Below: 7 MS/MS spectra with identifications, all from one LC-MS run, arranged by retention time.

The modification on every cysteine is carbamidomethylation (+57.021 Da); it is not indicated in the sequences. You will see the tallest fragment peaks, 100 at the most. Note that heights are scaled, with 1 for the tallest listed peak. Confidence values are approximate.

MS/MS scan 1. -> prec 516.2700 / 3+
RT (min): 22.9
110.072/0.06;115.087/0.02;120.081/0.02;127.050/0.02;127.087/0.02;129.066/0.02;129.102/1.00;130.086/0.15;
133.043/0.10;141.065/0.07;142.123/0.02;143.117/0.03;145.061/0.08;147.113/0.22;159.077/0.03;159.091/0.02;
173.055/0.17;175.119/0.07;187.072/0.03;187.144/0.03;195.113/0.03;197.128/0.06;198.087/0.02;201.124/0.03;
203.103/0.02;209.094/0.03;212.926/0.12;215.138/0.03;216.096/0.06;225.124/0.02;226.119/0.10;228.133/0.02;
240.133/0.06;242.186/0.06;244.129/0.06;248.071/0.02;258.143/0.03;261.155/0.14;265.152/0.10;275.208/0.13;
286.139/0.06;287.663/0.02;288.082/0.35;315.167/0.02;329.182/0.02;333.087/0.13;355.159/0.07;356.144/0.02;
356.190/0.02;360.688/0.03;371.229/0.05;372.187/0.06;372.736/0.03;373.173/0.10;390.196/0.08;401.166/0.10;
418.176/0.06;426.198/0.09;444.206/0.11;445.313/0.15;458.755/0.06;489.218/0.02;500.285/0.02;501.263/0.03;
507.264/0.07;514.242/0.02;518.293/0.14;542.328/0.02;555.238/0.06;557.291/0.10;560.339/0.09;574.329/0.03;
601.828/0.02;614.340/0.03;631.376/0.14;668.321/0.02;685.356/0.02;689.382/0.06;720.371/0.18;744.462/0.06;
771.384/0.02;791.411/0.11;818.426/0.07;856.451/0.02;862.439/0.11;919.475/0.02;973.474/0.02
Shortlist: {"ADKEIQAACDGLKK": "99%"}
Theoretical neutral mass: 1545.7821 Da
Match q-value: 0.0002
From protein: Cystatin domain-containing protein (DPMN_051146, A0A9D4CI23)
Species: Dreissena polymorpha
Fragment ions: 147.113: y1 +K, 275.208: y2 +K, 445.313: y4 +GL, 560.339: y5 +D, 720.371: y6 +C, 360.688: y6^2, 791.411: y7 +A, 862.439: y8 +A, 187.072: b2 +AD, 315.167: b3 +K, 444.206: b4 +E, 557.291: b5 +I, 685.356: b6 +Q, 129.102: y1-H2O, 130.086: y1-NH3, 542.328: y5-H2O, 973.474: y9-NH3, 426.198: b4-H2O, 668.321: b6-NH3, 159.077: a2, 286.139: internal DGL, 333.087: internal CDG, 355.159: internal DKE-H2O, 371.229: internal KEI, 373.173: internal DKE, 133.043: C(cam) immonium

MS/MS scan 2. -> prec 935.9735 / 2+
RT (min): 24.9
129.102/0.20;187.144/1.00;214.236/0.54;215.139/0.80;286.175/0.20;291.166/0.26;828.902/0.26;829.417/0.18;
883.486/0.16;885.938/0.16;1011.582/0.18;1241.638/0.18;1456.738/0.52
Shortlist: {"TLAEGSADDKSLTYKGSK": "90%"}
Theoretical neutral mass: 1869.9320 Da
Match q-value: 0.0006
From protein: Peptidyl-prolyl cis-trans isomerase (DPMN_109591, A0A9D4QN57)
Species: Dreissena polymorpha
Fragment ions: 291.166: y3 +GSK, 883.486: y8, 1011.582: y9 +K, 1241.638: y11 +DD, 1456.738: y14 +GSA, 828.902: y16^2 +AE, 215.139: b2 +TL, 286.175: b3 +A, 129.102: y1-H2O, 187.144: a2

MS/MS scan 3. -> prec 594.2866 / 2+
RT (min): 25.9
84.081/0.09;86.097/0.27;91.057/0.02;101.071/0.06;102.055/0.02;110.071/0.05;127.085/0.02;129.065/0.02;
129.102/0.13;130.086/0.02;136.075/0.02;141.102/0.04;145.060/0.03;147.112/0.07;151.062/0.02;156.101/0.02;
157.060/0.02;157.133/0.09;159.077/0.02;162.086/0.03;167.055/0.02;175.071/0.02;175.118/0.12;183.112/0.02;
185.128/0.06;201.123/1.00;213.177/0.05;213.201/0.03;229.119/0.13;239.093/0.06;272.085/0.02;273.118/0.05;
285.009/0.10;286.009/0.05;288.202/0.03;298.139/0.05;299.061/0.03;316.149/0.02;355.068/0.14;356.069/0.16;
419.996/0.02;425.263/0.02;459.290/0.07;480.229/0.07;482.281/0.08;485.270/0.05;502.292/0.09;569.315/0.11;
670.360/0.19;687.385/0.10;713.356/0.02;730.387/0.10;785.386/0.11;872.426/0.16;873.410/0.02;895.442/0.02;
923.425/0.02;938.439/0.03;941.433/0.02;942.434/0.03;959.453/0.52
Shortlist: {"DISSDTSGHLR": "99%"}
Theoretical neutral mass: 1186.5578 Da
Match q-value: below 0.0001
From protein: Annexin (DPMN_098065, A0A9D4R6A9)
Species: Dreissena polymorpha
Fragment ions: 175.118: y1 +R, 288.202: y2 +L, 425.263: y3 +H, 482.281: y4 +G, 569.315: y5 +S, 670.360: y6 +T, 785.386: y7 +D, 872.426: y8 +S, 959.453: y9 +S, 480.229: y9^2, 229.119: b2 +DI, 316.149: b3 +S, 941.433: y9-H2O, 298.139: b3-H2O, 201.123: a2, 145.060: internal SG, 157.060: internal SS-H2O, 175.071: internal SS, 86.097: L/I immonium, 110.071: H immonium, 942.434: y9-H2O iso1

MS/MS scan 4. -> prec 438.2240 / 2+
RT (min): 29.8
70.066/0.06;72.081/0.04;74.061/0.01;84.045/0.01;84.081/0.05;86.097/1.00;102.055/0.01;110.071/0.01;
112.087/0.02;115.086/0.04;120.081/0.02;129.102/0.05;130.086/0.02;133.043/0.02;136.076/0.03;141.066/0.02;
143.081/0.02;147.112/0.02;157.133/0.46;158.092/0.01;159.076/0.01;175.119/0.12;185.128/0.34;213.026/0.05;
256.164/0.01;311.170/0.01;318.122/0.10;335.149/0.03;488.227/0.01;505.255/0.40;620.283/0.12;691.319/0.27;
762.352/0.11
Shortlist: {"LAADGLCR": "99%"}
Theoretical neutral mass: 874.4331 Da
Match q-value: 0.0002
From protein: Tyrosine-protein kinase (DPMN_083913, A0A9D3Y9P6)
Species: Dreissena polymorpha
Fragment ions: 175.119: y1 +R, 335.149: y2 +C, 505.255: y4 +GL, 620.283: y5 +D, 691.319: y6 +A, 762.352: y7 +A, 185.128: b2 +LA, 256.164: b3 +A, 158.092: y1-NH3, 318.122: y2-NH3, 488.227: y4-NH3, 157.133: a2, 115.086: internal AA-CO, 143.081: internal AA, 86.097: L/I immonium, 112.087: R-NH3 immonium, 133.043: C(cam) immonium

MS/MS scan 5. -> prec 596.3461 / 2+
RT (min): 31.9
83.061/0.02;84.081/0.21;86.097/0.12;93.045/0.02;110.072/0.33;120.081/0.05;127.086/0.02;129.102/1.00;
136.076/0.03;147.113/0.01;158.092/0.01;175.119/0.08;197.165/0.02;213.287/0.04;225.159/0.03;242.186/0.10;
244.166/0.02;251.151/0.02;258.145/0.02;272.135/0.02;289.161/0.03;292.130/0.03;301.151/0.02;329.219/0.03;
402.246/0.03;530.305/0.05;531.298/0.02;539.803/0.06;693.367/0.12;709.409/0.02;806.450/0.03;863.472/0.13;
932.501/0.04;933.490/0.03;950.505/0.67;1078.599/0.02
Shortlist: {"LKSGLYQINR": "99%"}
Theoretical neutral mass: 1190.6772 Da
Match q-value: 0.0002
Fragment ions: 175.119: y1 +R, 289.161: y2 +N, 402.246: y3 +I, 530.305: y4 +Q, 693.367: y5 +Y, 806.450: y6 +L, 863.472: y7 +G, 950.505: y8 +S, 1078.599: y9 +K, 539.803: y9^2, 242.186: b2 +LK, 329.219: b3 +S, 158.092: y1-NH3, 272.135: y2-NH3, 932.501: y8-H2O, 225.159: b2-NH3, 258.145: internal SGL, 292.130: internal YQ, 84.081: K-NH3 immonium, 86.097: L/I immonium, 136.076: Y immonium

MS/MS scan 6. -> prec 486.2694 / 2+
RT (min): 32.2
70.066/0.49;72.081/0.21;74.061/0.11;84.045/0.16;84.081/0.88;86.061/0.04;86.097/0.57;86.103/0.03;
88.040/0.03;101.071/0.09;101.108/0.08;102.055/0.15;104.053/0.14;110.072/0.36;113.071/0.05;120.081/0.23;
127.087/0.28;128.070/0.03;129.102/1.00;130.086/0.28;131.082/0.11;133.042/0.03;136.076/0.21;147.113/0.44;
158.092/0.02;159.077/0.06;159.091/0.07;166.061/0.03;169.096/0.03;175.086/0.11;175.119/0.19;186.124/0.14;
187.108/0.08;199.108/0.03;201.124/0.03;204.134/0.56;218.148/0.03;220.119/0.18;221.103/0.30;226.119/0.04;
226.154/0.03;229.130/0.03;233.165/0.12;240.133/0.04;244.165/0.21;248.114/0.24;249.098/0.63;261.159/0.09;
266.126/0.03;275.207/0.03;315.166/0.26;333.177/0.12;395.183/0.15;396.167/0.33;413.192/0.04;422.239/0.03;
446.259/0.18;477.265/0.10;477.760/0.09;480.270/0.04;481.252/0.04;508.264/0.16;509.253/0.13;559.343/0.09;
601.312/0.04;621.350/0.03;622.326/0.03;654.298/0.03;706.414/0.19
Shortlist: {"QHFILEGK": "99%"}
Theoretical neutral mass: 970.5236 Da
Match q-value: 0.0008
From protein: Serine/threonine-protein phosphatase (DPMN_027203, A0A9D4LSF6)
Species: Dreissena polymorpha
Fragment ions: 147.113: y1 +K, 204.134: y2 +G, 333.177: y3 +E, 446.259: y4 +L, 559.343: y5 +I, 706.414: y6 +F, 422.239: y7^2 +H, 266.126: b2 +QH, 413.192: b3 +F, 129.102: y1-H2O, 130.086: y1-NH3, 186.124: y2-H2O, 187.108: y2-NH3, 315.166: y3-H2O, 248.114: b2-H2O, 249.098: b2-NH3, 395.183: b3-H2O, 396.167: b3-NH3, 508.264: b4-H2O, 509.253: b4-NH3, 621.350: b5-H2O, 101.071: a1, 477.265: prec-H2O^2, 477.760: prec-NH3^2, 233.165: internal FI-CO, 261.159: internal FI, 84.045: E-H2O immonium, 84.081: K-NH3 immonium, 86.097: L/I immonium, 101.108: K immonium, 102.055: E immonium, 110.072: H immonium, 120.081: F immonium

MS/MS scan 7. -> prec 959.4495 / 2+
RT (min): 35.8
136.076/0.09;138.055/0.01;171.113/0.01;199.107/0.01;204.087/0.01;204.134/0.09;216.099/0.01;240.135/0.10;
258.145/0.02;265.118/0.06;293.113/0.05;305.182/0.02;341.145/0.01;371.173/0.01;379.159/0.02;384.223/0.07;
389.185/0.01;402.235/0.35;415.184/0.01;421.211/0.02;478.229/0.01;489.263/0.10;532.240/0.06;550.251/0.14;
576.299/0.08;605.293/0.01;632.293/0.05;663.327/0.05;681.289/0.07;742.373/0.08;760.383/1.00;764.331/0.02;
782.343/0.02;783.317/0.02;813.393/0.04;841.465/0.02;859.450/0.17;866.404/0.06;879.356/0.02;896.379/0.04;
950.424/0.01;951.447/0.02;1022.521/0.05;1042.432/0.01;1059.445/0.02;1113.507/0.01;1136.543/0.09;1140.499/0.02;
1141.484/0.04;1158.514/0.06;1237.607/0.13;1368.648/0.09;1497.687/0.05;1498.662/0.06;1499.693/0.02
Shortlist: {"YEKEMTNYVPSSSPTGK": "99%"}
Theoretical neutral mass: 1916.8826 Da
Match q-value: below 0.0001
From protein: HMG box domain-containing protein (DPMN_112028, A0A9D4QPJ6)
Species: Dreissena polymorpha
Fragment ions: 204.134: y2 +GK, 305.182: y3 +T, 402.235: y4 +P, 489.263: y5 +S, 576.299: y6 +S, 663.327: y7 +S, 760.383: y8 +P, 859.450: y9 +V, 1022.521: y10 +Y, 1136.543: y11 +N, 1237.607: y12 +T, 1368.648: y13 +M, 1497.687: y14 +E, 813.393: y15^2 +K, 293.113: b2 +YE, 421.211: b3 +K, 550.251: b4 +E, 681.289: b5 +M, 782.343: b6 +T, 896.379: b7 +N, 1059.445: b8 +Y, 1158.514: b9 +V, 384.223: y4-H2O, 742.373: y8-H2O, 532.240: b4-H2O, 764.331: b6-H2O, 879.356: b7-NH3, 1042.432: b8-NH3, 1140.499: b9-H2O, 1141.484: b9-NH3, 1498.662: b13-H2O, 265.118: a2, 171.113: internal PT-CO, 199.107: internal PT, 216.099: internal TN, 240.135: internal EK-H2O, 258.145: internal EK, 371.173: internal KEM-H2O, 379.159: internal TNY, 389.185: internal KEM, 478.229: internal TNYV, 136.076: Y immonium

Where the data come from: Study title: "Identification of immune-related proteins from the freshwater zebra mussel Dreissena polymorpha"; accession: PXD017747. The biological material was derived from Dreissena polymorpha. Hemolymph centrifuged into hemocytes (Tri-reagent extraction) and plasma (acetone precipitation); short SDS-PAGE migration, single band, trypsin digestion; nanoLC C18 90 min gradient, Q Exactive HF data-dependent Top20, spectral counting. The enzyme used for digestion was trypsin. Note that the instrument was Q Exactive HF.